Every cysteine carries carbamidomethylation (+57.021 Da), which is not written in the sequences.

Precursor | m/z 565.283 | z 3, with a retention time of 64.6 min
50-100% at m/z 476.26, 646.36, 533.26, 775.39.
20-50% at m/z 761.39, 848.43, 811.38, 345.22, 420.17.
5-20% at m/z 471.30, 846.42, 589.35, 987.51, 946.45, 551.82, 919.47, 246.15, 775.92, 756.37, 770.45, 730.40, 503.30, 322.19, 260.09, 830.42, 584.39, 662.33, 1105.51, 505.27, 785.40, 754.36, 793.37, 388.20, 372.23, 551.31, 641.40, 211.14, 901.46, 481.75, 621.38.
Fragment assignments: 246.15 [y2 +AR]; 345.22 [y3 +V]; 476.26 [y4 +M]; 589.35 [y5 +I]; 761.39 [y7 +DG]; 848.43 [y8 +S]; 846.42 [b7]; 1105.51 [b10 +SDG]; 830.42 [y8-H2O]; 260.09 [SDG internal]
Proposed peptides: {"FDEILEVSDGIMVAR": "99%"}
Calculated mass: 1692.8393 Da | Organism: Homo sapiens | Residues the ladder does not order: F1-V7, D9-G10, A14-R15

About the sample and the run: This sample is of Homo sapiens origin. Protease: trypsin. Precursors were fragmented using HCD.